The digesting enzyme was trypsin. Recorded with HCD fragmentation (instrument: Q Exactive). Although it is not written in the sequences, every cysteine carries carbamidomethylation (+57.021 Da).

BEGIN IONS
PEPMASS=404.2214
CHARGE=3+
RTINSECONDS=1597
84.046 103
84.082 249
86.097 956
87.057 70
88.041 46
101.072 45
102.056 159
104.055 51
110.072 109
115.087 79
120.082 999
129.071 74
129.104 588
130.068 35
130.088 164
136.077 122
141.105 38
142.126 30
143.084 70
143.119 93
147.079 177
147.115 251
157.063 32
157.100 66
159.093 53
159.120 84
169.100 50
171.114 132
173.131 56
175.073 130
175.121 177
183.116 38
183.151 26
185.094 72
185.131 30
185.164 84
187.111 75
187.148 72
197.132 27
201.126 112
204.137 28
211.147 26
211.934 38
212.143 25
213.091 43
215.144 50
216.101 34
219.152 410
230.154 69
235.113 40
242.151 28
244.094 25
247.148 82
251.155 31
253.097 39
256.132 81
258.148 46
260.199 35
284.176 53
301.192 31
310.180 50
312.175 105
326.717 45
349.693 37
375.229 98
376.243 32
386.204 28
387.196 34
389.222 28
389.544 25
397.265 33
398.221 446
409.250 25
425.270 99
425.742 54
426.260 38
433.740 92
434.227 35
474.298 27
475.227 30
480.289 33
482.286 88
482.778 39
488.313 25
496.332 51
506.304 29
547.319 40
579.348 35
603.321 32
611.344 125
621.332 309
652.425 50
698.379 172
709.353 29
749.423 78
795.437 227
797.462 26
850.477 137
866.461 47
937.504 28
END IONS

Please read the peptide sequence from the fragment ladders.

Neutral precursor mass: 1209.642 Da, from m/z 404.2214 at charge 3+.

Starting from water plus a proton (19.018), the y series reads from the C-terminus:
y1 175.121: +156.103 = R
y2 312.175: +137.054 = H
y3 425.270: +113.095 = L/I
y4 611.344: +186.074 = W
y5 698.379: +87.035 = S
y6 795.437: +97.058 = P
y7 866.461: +71.024 = A
y8 937.504: +71.043 = A
What is left from the last y ion to MH+: 273.15 = a gap, not read here

Reading, N- to C-terminus: [273.15 Da]AAPSWLHR (unresolved stretches are given as masses). Any L could be I.

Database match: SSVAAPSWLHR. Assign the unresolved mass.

273.15 Da is SSV, whose residues add up to 273.132.
Whole peptide: calculated 1209.625 Da, measured 1209.642.

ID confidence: 0.99
Peak labels: {"Imm-L/I": 86.097, "y6²⁺": 398.221, "y6": 795.437, "y1": 175.121, "a2": 147.079, "y5": 698.379, "b2": 175.073, "y4": 611.344, "Imm-H": 110.072, "y2": 312.175, "y3": 425.270, "y7²⁺": 433.740, "b3-H2O": 256.132, "Imm-W": 159.093, "y7": 866.461, "internal-SVA": 258.148, "y5²⁺": 349.693, "b2-H2O": 157.063, "y8": 937.504, "y6-H2O²⁺": 389.222, "internal-VAA": 242.151}